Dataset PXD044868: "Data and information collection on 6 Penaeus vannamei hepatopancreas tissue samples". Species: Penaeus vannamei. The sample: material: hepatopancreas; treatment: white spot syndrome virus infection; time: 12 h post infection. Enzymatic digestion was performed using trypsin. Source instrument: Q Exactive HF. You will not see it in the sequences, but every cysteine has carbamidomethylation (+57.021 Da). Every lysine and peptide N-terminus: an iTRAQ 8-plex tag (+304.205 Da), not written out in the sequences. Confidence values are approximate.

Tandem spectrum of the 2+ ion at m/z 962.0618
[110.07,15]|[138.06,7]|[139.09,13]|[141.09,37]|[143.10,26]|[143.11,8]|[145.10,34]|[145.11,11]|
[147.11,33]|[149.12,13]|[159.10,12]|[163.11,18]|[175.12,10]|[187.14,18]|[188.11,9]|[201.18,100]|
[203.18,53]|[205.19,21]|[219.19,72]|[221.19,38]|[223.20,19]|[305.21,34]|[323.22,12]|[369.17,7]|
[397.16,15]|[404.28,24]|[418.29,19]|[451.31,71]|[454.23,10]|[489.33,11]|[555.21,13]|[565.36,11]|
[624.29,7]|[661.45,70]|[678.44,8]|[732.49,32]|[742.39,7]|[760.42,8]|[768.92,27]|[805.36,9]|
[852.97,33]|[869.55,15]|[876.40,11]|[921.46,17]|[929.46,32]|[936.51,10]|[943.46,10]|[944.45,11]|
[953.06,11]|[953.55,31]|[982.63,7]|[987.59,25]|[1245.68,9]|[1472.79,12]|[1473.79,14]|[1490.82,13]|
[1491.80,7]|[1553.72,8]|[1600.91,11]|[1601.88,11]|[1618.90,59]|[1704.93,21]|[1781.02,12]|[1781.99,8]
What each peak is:
451.31	y1
565.36	y2
678.44	y3
936.51	y5
418.29	b1
489.33	b2
987.59	b6
1245.68	b8
1472.79	b10
953.06	prec-H2O²⁺
953.55	prec-NH3²⁺
1473.79	b10 13C
Best match: LAIRNDEELNK
Match confidence: 0.99
Alternative assignments: n/a
Theoretical neutral mass: 1922.1046 Da; Precursor error: +2.3 ppm; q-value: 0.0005; Peptide ends: one end was not made by the enzyme; Order not shown by the fragments: I3-D6